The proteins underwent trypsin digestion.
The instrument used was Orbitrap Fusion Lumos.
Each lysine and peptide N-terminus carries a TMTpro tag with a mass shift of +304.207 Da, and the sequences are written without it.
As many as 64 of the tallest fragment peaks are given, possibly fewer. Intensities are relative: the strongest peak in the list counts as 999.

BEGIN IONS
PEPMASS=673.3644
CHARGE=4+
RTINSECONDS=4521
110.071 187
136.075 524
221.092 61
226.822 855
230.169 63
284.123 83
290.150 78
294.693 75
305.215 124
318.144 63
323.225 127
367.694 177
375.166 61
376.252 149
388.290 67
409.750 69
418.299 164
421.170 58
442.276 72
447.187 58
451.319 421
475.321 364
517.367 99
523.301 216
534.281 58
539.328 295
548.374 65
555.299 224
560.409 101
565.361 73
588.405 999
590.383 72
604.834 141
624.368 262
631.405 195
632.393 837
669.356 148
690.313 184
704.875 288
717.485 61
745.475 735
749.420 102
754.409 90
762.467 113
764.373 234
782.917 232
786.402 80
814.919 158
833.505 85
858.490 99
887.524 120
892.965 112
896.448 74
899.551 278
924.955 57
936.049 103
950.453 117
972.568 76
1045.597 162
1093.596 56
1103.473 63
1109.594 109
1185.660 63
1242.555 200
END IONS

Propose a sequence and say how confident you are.
LVDLPGYGYAEVPEEM[Oxidation]KR (99%)

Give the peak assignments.
1109.594: y6, 555.299: y6^2+, 604.834: y7^2+, 669.356: y8^2+, 704.875: y9^2+, 786.402: y10^2+, 814.919: y11^2+, 896.448: y12^2+, 924.955: y13^2+, 418.299: b1, 517.367: b2, 632.393: b3, 745.475: b4, 899.551: b6, 1045.597: y6-CH4SO, 523.301: y6-CH4SO^2+, 754.409: y10-CH4SO^2+, 782.917: y11-CH4SO^2+, 892.965: y13-CH4SO^2+, 717.485: a4, 318.144: int. PGY, 375.166: int. PGYG, 421.170: int. GYAE, 136.075: imm. Y, 305.215: cleaved tag

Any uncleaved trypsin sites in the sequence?
1, namely after K17.

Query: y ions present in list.
y6, y7, y8, y9, y10, y11, y12 and y13.

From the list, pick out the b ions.
b1, b2, b3, b4 and b6.